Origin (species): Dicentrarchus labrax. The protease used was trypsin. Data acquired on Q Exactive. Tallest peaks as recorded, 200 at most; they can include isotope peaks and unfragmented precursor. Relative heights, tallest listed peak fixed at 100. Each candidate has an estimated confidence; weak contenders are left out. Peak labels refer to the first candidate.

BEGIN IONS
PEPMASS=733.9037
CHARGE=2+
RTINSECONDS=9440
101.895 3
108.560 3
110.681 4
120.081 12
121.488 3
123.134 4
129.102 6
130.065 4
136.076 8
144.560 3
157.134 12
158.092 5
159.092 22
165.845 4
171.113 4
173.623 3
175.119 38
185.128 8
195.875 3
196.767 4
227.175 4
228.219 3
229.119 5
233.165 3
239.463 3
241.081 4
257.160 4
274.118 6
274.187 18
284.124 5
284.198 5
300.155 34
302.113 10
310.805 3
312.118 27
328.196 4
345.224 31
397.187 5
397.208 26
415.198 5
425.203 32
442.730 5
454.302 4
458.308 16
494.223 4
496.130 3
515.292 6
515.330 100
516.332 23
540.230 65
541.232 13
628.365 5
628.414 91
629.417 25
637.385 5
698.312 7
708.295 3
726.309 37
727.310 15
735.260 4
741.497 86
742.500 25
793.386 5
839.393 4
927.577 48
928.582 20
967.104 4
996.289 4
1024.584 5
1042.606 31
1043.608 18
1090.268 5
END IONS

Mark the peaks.
175.12	y1
274.19	y2
345.22	y3
458.31	y4
515.33	y5
628.41	y6
741.50	y7
927.58	y8
1042.61	y9
241.08	b2
312.12	b3
425.20	b4
540.23	b5
726.31	b6
839.39	b7
158.09	y1-NH3
257.16	y2-NH3
328.20	y3-NH3
1024.58	y9-H2O
708.30	b6-H2O
284.12	a3
397.21	a4
698.31	a6
157.13	int. AL-CO
171.11	int. LG
185.13	int. AL
227.18	int. LL
229.12	int. LD
274.12	int. DW-CO
284.20	int. LLG
300.16	int. ALD
302.11	int. DW
415.20	int. LDW
159.09	imm(W)
516.33	y5 iso1
541.23	b5 iso1
629.42	y6 iso1
727.31	b6 iso1
742.50	y7 iso1
928.58	y8 iso1
1043.61	y9 iso1

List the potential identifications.
[Gln->pyro-Glu]-QEALDWLLGLAVR, secure

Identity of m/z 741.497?
That peak, m/z 741.497, is y7: the last 7 residues (LLGLAVR), charge 1+.

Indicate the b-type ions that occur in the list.
b2, b3, b4, b5, b6 and b7.